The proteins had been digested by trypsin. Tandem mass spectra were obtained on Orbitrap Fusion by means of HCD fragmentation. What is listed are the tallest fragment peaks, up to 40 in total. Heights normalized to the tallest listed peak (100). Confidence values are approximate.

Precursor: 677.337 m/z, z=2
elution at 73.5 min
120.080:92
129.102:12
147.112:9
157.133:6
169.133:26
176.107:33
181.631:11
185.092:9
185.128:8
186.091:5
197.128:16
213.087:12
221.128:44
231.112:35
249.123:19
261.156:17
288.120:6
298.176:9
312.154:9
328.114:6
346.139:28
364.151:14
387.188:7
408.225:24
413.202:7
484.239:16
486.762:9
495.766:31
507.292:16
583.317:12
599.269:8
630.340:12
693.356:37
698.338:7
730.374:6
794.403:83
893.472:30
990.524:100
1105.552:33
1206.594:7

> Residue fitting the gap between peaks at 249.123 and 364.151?
With a residue mass of 115.027, aspartate (D) matches the gap of 115.028.

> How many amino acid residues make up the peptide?
Residue count: 12.

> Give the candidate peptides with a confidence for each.
FTDPVTGEVFNK, 0.99

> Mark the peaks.
120.080 -> Imm-F; 129.102 -> y1-H2O; 147.112 -> y1; 169.133 -> int(PV-CO); 185.092 -> int(DP-CO); 197.128 -> int(PV); 213.087 -> int(DP); 221.128 -> a2; 231.112 -> b2-H2O; 249.123 -> b2; 261.156 -> y2; 288.120 -> int(TGE); 298.176 -> int(PVT); 312.154 -> int(DPV); 346.139 -> b3-H2O; 364.151 -> b3; 387.188 -> int(VTGE); 408.225 -> y3; 413.202 -> int(TDPV); 484.239 -> int(PVTGE); 486.762 -> y9-H2O²⁺; 495.766 -> y9²⁺; 507.292 -> y4; 693.356 -> y6; 794.403 -> y7; 893.472 -> y8; 990.524 -> y9; 1105.552 -> y10; 1206.594 -> y11

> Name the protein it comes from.
Uncharacterized protein (AXX17_At4g34080, A0A178UYH6), residues 126 to 137; the same sequence is also encoded elsewhere (other genes: 2).